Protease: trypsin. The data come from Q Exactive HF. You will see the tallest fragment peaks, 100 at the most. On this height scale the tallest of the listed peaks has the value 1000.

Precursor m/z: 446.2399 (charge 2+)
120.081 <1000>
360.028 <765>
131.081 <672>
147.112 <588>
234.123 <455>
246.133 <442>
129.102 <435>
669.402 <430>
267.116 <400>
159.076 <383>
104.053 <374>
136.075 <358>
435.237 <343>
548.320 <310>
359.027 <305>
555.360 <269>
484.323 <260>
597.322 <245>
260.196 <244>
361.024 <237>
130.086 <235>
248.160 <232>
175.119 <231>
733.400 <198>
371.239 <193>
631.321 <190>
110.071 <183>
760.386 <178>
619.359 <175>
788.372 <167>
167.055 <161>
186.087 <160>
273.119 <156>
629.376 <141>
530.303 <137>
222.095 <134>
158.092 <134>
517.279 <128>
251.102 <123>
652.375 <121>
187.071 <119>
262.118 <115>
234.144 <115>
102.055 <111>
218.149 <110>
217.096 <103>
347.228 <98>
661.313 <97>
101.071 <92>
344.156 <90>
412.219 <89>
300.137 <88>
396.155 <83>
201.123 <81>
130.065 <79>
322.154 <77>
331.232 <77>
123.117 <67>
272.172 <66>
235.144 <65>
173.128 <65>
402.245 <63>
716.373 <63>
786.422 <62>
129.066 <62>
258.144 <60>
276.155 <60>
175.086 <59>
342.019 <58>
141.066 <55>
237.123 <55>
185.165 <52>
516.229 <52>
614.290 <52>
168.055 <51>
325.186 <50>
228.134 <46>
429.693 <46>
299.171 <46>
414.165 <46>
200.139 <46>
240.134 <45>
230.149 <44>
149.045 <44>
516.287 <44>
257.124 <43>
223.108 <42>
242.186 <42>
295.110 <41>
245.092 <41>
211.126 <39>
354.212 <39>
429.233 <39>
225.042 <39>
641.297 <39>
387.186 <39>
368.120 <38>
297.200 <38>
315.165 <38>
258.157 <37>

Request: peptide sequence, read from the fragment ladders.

With a charge of 2+, the precursor at m/z 446.2399 amounts to 890.465 Da as a neutral molecule.

y series from the C-terminal end, starting value H2O + H+ (19.018):
y1 175.119: +156.101 = R
y2 322.154: +147.035 = M(+15.99)
y3 435.237: +113.083 = L/I
y4 548.320: +113.083 = L/I
y5 619.359: +71.039 = A
y6 733.400: +114.041 = N
Subtracting the last y ion from MH+: 158.07 = perhaps A + S, or G + T (order unknown)

b series from the N-terminal end, starting value H+ (1.007):
b2 159.076: +158.069 = perhaps A + S, or G + T (order unknown)
b3 273.119: +114.043 = N
b4 344.156: +71.037 = A

These steps get as far as [gap 158.069]NALLM(+15.99)R, leaving the gaps open. I and L are not distinguished.

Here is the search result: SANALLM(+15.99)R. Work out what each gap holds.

158.069: SA, 158.069 by calculation
Whole peptide: calculated 890.464 Da, measured 890.465.

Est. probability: 0.99
Peak identities: {"y1": 175.119, "y2": 322.154, "y3": 435.237, "y4": 548.320, "y5": 619.359, "y6": 733.400, "b2": 159.076, "b3": 273.119, "b4": 344.156, "y1-NH3": 158.092, "y2-CH4SO": 258.157, "y3-CH4SO": 371.239, "y4-CH4SO": 484.323, "y5-CH4SO": 555.360, "y6-CH4SO": 669.402, "y6-NH3": 716.373, "b2-H2O": 141.066, "a2": 131.081, "int(ANA)": 257.124, "int(NAL)": 299.171, "imm M": 104.053}